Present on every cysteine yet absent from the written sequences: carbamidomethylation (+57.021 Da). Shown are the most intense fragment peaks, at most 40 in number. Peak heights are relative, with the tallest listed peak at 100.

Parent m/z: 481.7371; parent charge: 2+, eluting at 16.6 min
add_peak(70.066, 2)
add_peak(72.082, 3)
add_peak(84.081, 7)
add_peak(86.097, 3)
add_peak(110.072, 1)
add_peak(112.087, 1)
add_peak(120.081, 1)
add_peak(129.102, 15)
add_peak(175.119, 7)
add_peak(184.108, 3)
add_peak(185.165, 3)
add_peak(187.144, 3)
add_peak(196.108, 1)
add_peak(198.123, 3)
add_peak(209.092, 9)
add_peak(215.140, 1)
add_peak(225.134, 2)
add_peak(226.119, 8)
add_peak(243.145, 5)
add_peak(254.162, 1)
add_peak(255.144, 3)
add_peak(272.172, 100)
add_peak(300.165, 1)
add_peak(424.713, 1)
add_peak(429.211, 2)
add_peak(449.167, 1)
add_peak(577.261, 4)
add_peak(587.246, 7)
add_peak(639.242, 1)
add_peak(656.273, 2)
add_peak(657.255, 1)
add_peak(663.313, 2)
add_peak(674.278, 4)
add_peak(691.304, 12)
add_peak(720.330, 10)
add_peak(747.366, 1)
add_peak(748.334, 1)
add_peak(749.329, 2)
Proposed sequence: NKGEFDPR
Match confidence: 99%
Other possibilities: nothing close
Modified residues: none; Chemical formula: C41H63N13O14; Precursor error: -2.2 ppm; Explained intensity: 73%; Bond coverage: 6 of 7; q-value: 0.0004; Measured neutral mass: 961.460 Da; Residues the ladder does not order: F5-D6
What each peak is:
imm P	70.07
imm K-NH3	84.08
imm R-NH3	112.09
imm F	120.08
y1	175.12
b2-H2O	225.13
b2-NH3	226.12
b2	243.15
y2-H2O	254.16
y2-NH3	255.14
y2	272.17
b3	300.17
y7²⁺	424.71
b4	429.21
int GEFD	449.17
y5	663.31
b6-NH3	674.28
b6	691.30
y6	720.33

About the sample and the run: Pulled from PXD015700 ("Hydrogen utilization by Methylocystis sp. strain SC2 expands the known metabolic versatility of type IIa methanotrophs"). The sample derives from Methylocystis hydrogenophila. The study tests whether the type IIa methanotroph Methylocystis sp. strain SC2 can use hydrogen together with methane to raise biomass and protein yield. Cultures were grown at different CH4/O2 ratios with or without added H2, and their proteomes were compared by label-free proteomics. Experimental condition: strain: SC2; material: cells. Digestion enzyme: trypsin. The mass spectrometer was Q Exactive.